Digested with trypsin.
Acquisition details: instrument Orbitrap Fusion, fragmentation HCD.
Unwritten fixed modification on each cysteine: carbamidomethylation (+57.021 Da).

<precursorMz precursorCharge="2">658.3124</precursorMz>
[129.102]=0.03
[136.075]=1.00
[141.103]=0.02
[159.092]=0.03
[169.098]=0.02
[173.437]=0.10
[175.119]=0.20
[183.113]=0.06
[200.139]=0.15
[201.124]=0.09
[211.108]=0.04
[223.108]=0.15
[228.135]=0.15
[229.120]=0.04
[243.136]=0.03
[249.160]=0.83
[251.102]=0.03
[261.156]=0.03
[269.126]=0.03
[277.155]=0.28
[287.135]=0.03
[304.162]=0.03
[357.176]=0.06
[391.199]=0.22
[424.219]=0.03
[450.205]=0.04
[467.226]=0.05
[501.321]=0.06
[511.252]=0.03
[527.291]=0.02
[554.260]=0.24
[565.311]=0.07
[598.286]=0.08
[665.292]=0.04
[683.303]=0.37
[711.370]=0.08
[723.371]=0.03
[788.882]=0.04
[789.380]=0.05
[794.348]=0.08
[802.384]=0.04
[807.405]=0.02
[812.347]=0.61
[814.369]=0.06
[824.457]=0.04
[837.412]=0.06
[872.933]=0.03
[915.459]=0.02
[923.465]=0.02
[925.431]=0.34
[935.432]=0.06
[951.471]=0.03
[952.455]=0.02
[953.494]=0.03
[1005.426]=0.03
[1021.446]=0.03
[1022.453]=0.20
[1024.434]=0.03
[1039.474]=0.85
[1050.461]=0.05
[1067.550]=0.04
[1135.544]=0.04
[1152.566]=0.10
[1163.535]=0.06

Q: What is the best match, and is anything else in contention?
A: YLNLEESYER (confidence 99%)

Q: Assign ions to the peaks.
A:
mz,ion
136.08,imm(Y)
175.12,y1
200.14,internal LN-CO
223.11,internal SY-CO
228.14,internal LN
243.14,internal LE
249.16,a2
251.10,internal SY
277.16,b2
287.14,y2-NH3
304.16,y2
357.18,internal NLE
391.20,b3
450.21,y3-NH3
467.23,y3
554.26,y4
665.29,y5-H2O
683.30,y5
812.35,y6
925.43,y7
1022.45,y8-NH3
1039.47,y8
1152.57,y9

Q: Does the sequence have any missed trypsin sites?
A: None.

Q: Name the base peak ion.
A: That peak, m/z 136.075, is imm(Y): the immonium ion of tyrosine.